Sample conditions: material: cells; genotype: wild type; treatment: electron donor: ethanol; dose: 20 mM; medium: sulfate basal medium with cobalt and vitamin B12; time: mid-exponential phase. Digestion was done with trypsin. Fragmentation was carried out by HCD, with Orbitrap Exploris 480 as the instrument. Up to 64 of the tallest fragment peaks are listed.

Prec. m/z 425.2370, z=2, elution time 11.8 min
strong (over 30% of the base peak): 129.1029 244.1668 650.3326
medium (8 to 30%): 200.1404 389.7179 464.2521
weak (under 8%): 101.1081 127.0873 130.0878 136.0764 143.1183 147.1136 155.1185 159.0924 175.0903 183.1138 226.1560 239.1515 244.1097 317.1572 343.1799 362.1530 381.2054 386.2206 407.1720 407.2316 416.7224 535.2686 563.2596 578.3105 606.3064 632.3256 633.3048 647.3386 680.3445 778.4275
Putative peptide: AKWGYPK - confident, 99%
Modified residues: none
Monoisotopic mass: 848.4545 Da
Intensity explained: 95%
Bond coverage: 6 of 6
From protein: Transcriptional regulator (C3Y92_05515, A0A4P6HZB3)
Order not shown by the fragments: none
Peak assignments: 101.1081 (K immonium); 129.1029 (y1-H2O); 130.0878 (y1-NH3); 136.0764 (Y immonium); 147.1136 (y1); 159.0924 (W immonium); 183.1138 (b2-NH3); 200.1404 (b2); 226.1560 (y2-H2O); 244.1097 (WG internal); 244.1668 (y2); 317.1572 (y5-NH3++); 343.1799 (b6-H2O++); 381.2054 (y6-NH3++); 386.2206 (b3); 389.7179 (y6++); 407.1720 (WGY internal); 407.2316 (y3); 416.7224 (precursor-NH3++); 464.2521 (y4); 535.2686 (KWGY internal); 578.3105 (a5); 606.3064 (b5); 633.3048 (y5-NH3); 650.3326 (y5); 778.4275 (y6)